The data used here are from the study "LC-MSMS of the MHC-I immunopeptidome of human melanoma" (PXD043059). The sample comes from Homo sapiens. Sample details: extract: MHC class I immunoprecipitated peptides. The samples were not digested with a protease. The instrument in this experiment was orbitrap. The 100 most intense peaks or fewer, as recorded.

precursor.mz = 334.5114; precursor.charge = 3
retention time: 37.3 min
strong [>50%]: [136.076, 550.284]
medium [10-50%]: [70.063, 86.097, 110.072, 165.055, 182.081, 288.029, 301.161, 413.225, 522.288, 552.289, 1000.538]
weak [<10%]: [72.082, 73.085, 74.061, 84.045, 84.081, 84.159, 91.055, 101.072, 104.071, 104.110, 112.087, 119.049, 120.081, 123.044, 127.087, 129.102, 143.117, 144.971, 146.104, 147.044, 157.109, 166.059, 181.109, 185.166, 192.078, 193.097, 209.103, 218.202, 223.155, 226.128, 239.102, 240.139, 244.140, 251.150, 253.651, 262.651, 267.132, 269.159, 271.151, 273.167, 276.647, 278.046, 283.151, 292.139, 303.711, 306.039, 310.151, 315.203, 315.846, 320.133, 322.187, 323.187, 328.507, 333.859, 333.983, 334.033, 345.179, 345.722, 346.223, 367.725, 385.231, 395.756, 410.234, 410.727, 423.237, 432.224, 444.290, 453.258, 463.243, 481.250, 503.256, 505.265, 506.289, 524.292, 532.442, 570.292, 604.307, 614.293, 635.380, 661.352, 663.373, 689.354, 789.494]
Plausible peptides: {"RSGPTAHLY": "98%"}
Mods: none
Formula: C44H68N14O13
Theoretical neutral mass: 1000.5090 Da
Intensity explained: 49%
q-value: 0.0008
Taxon: Homo sapiens
Precursor neutral mass: 1000.512 Da
Stretches of unproven order: R1-S2, H7-L8
Peaks accounted for: 70.06 (imm P) | 74.06 (imm T) | 86.10 (imm L/I) | 110.07 (imm H) | 112.09 (imm R-NH3) | 136.08 (imm Y) | 181.11 (int(AH-CO)) | 182.08 (y1) | 209.10 (int(AH)) | 223.16 (int(HL-CO)) | 226.13 (b2-H2O) | 244.14 (b2) | 251.15 (int(HL)) | 273.17 (a3) | 276.65 (b6-H2O++) | 283.15 (b3-H2O) | 292.14 (int(TAH-H2O)) | 301.16 (b3) | 310.15 (int(TAH)) | 322.19 (int(AHL)) | 323.19 (int(AHL) 13C) | 328.51 (precursor-H2O+++) | 345.18 (b7-H2O++) | 410.73 (b8++) | 423.24 (int(TAHL)) | 432.22 (y3) | 481.25 (b5-H2O) | 503.26 (y4) | 552.29 (b6-H2O) | 604.31 (y5) | 689.35 (b7-H2O)